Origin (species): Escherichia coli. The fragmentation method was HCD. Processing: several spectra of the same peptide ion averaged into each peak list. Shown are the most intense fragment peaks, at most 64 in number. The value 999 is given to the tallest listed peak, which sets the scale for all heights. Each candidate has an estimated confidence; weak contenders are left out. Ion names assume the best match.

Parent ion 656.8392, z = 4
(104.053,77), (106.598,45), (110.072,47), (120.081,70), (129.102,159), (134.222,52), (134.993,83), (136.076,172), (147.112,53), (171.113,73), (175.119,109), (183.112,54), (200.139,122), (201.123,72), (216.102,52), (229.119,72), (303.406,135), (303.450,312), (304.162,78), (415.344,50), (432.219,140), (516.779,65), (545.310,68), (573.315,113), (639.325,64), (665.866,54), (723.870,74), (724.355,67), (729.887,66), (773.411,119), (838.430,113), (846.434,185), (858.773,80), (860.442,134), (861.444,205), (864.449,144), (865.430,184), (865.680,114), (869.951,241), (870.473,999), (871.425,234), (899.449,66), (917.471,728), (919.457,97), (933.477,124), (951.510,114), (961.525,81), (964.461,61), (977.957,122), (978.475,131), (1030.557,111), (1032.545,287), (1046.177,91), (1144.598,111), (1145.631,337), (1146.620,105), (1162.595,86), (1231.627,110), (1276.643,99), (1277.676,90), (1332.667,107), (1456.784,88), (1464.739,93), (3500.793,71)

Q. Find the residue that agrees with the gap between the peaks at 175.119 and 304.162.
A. Observed difference: 129.043. Matching residue: glutamate (E). Residue mass: 129.043.

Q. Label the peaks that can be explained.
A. [(175.12, "y1"), (304.16, "y2"), (432.22, "y3"), (545.31, "y4"), (773.41, "y6"), (860.44, "y7"), (917.47, "y8"), (1030.56, "y9"), (1144.60, "y10"), (1231.63, "y11"), (1332.67, "y12"), (846.43, "y15(2+)"), (201.12, "b2"), (933.48, "b8"), (1032.55, "b9"), (516.78, "b9(2+)"), (1145.63, "b10"), (573.32, "b10(2+)"), (899.45, "y8-18"), (183.11, "b2-18"), (104.05, "Imm-M"), (120.08, "Imm-F"), (1146.62, "b10 iso1")]

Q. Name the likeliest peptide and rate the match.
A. TVDFRNTVVIM[Oxidation]TSNLGSDLIQER (prob. 0.99)

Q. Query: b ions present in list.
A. b2, b8, b9 and b10.

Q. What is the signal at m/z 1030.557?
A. That peak, m/z 1030.557, is y9: the last 9 residues (LGSDLIQER), charge 1+.

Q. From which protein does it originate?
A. Chaperone protein ClpB (clpB, P63284), residues 706 to 728.